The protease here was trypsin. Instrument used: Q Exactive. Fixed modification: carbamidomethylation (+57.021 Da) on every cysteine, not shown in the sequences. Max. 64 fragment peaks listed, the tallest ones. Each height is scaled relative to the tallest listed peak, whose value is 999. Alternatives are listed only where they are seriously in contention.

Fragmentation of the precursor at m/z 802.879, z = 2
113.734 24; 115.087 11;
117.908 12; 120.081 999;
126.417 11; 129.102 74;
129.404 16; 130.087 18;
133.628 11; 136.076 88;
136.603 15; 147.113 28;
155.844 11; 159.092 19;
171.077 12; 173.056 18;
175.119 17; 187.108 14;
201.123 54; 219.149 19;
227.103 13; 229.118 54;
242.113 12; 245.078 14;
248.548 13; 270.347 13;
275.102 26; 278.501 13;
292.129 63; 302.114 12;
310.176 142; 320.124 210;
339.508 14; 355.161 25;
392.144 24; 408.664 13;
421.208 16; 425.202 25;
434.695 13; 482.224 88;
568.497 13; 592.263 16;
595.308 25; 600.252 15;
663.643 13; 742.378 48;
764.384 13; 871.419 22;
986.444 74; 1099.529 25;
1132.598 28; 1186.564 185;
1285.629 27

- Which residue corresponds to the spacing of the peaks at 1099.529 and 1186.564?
  The residue matching the gap of 87.035 is serine (S), residue mass 87.032.

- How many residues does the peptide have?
  Peptide length = 14 residues.

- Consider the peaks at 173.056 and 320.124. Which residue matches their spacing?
  The step is 147.068; phenylalanine (F) has residue mass 147.068 and matches it.

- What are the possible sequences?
  DGFVSLDEFLGDYK, secure, 99%

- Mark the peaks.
  120.081 = imm. F; 320.124 = b3; 1186.564 = y10; 310.176 = y2; 482.224 = y4; 136.076 = imm. Y; 986.444 = y8; 129.102 = y1-H2O; 292.129 = a3; 201.123 = internal SL; 229.118 = internal LD; 742.378 = y6; 147.113 = y1; 1285.629 = y11; 1099.529 = y9; 425.202 = y3; 595.308 = y5; 392.144 = internal DEF; 871.419 = y7; 173.056 = b2; 130.087 = y1-NH3; 187.108 = internal VS; 245.078 = internal DE; 302.114 = b3-H2O

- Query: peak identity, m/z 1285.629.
  The peak at m/z 1285.629 comes from y11, that is, the last 11 residues (VSLDEFLGDYK), charge 1+.

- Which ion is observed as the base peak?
  m/z 120.081 is labelled imm. F, which refers to the immonium ion of phenylalanine.

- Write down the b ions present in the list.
  b2 and b3.

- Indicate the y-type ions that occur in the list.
  y1, y2, y3, y4, y5, y6, y7, y8, y9, y10 and y11.